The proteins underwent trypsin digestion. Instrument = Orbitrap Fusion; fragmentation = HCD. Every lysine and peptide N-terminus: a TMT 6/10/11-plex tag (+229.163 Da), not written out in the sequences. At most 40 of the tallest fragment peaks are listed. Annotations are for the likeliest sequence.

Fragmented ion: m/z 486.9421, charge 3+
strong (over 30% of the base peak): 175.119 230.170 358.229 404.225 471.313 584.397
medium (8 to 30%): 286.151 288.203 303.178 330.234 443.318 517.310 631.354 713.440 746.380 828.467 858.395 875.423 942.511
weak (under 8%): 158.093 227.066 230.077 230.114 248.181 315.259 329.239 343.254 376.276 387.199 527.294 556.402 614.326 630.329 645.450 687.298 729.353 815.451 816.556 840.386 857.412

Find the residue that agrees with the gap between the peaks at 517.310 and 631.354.
Difference 114.044, in line with asparagine (N) (residue mass 114.043).

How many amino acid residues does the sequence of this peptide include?
It contains 10 residues.

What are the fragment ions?
  175.119 y1+
  303.178 y2+
  404.225 y3+
  517.310 y4+
  631.354 y5+
  746.380 y6+
  875.423 y7+
  358.229 b1+
  471.313 b2+
  584.397 b3+
  713.440 b4+
  828.467 b5+
  942.511 b6+
  158.093 y1-NH3+
  286.151 y2-NH3+
  387.199 y3-NH3+
  614.326 y5-NH3+
  729.353 y6-NH3+
  857.412 y7-H2O+
  858.395 y7-NH3+
  330.234 a1+
  443.318 a2+
  556.402 a3+
  230.077 internal DN
  230.114 internal TQ
  230.170 whole tag

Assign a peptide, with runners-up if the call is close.
QLLEDNITQR
Estimated probability: 0.99